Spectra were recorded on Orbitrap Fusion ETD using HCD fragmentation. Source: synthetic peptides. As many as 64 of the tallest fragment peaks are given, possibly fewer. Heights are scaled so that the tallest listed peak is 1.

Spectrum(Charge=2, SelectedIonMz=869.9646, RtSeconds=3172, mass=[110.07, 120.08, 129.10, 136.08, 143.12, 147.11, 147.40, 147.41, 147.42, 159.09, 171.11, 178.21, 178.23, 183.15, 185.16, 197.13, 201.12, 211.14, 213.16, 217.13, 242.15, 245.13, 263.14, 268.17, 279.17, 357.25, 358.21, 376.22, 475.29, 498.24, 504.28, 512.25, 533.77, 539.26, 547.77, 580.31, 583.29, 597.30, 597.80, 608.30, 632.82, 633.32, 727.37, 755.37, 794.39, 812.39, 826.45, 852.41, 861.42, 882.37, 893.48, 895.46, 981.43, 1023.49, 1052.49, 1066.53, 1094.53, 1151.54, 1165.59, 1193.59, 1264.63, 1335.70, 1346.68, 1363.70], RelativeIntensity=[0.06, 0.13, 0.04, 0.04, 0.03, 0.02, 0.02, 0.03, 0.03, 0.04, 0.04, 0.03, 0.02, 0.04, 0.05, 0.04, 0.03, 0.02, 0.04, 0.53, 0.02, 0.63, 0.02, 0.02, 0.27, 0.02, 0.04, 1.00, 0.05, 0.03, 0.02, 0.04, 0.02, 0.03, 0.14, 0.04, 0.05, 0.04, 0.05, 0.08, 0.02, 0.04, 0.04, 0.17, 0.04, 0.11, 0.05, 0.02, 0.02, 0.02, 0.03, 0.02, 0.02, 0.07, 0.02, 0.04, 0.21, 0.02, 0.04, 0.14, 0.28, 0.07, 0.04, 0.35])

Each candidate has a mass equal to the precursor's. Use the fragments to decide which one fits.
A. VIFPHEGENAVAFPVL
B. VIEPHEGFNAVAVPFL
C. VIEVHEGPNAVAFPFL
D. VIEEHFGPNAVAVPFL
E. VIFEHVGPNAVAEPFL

D, peptide VIEEHFGPNAVAVPFL.

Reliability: 0.99
Marked peaks: 110.07 is imm H | 120.08 is imm F | 143.12 is int. AV-CO | 171.11 is int. AV | 185.16 is a2 | 197.13 is int. VP | 213.16 is b2 | 217.13 is int. PF-CO | 242.15 is int. AVA | 245.13 is int. PF | 268.17 is int. AVP | 279.17 is y2 | 358.21 is y3-H2O | 376.22 is y3 | 475.29 is y4 | 512.25 is b9++ | 539.26 is b10-NH3++ | 547.77 is b10++ | 580.31 is a5 | 597.30 is b11++ | 597.80 is b11++ isotope | 608.30 is b5 | 632.82 is b12++ | 727.37 is a6 | 755.37 is b6 | 794.39 is b7-H2O | 812.39 is b7 | 1023.49 is b9 | 1066.53 is a10 | 1094.53 is b10 | 1165.59 is a11 | 1193.59 is b11 | 1264.63 is b12 | 1335.70 is a13 | 1346.68 is b13-NH3 | 1363.70 is b13